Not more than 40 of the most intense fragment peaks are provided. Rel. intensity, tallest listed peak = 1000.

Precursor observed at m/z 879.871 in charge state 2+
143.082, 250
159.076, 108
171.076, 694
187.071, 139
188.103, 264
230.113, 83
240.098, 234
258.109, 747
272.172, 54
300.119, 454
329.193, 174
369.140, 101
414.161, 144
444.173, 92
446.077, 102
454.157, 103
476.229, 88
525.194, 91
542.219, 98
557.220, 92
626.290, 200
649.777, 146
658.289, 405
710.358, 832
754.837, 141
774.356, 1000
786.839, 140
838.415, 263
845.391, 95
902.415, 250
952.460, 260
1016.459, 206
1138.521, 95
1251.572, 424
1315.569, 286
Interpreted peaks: 272.17 = y2 +PR, 329.19 = y3 +G, 476.23 = y4 +M[+15.9949], 774.36 = y7 +P[+15.9949]GQ, 845.39 = y8 +A, 902.42 = y9 +G, 1016.46 = y10 +N, 1315.57 = y13 +P[+15.9949]GE, 658.29 = y13++, 786.84 = y16++ +P[+15.9949]GS, 187.07 = b2 +GE, 300.12 = b3 +P[+15.9949], 444.17 = b5 +GS, 557.22 = b6 +P[+15.9949], 710.36 = y7-CH4SO, 838.42 = y9-CH4SO, 952.46 = y10-CH4SO, 1138.52 = y12-CH4SO, 1251.57 = y13-CH4SO, 626.29 = y13-CH4SO++, 649.78 = y13-NH3++, 754.84 = y16-CH4SO++, 159.08 = a2, 143.08 = int P[+15.9949]G-CO, 171.08 = int P[+15.9949]G, 240.10 = int P[+15.9949]GS-H2O, 258.11 = int P[+15.9949]GS, 414.16 = int P[+15.9949]GEN, 542.22 = int P[+15.9949]GENGA
Sequences that fit: {"GEP[+15.9949]GSP[+15.9949]GENGAP[+15.9949]GQM[+15.9949]GPR": 0.70, "something else": 0.30}
Observed mass: 1757.727 Da

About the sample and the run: Organism of origin: Homo sapiens. The protease used was trypsin. Acquisition instrument: Q Exactive.